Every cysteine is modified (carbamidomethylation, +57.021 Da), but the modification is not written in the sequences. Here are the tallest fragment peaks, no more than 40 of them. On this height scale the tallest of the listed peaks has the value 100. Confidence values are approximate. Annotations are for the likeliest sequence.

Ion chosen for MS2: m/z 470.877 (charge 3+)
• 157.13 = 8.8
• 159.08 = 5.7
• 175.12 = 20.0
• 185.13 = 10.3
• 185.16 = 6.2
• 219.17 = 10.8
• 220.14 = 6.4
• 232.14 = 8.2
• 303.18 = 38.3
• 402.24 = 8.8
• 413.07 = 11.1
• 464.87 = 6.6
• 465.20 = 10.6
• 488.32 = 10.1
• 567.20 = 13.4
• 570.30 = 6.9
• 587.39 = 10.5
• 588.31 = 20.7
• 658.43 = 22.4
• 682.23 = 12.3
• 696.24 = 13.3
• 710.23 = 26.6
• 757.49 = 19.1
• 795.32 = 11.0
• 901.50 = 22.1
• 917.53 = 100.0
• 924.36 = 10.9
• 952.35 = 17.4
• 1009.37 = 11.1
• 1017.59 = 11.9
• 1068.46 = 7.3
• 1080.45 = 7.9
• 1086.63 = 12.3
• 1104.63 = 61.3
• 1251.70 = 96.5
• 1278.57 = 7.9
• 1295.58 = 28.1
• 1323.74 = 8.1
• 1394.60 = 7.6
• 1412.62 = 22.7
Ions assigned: 175.12 [y1 +R]; 232.14 [y2 +G]; 303.18 [y3 +A]; 402.24 [y4 +V]; 588.31 [y6 +EG]; 1068.46 [y10]; 1295.58 [y12 +NL]; 710.23 [b6]; 952.35 [b8 +LE]; 1009.37 [b9 +G]; 570.30 [y6-H2O]; 682.23 [a6]; 924.36 [a8]; 464.87 [p-H2O^3+]; 465.20 [p-NH3^3+]
Assignment: DNLAEELEGVAGR with a calcium ion in place of two protons (+37.947 Da); the site is not settled (90%)
Protein: Nestin (NES, P48681)
Precursor neutral mass: 1409.609 Da

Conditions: The sample comes from Homo sapiens. Sample conditions: material: kidney glomeruli (laser-microdissected, FFPE biopsy); clinical group: membranous nephropathy. Enzyme used for proteolysis: trypsin. Mass spectrometer used: Q Exactive.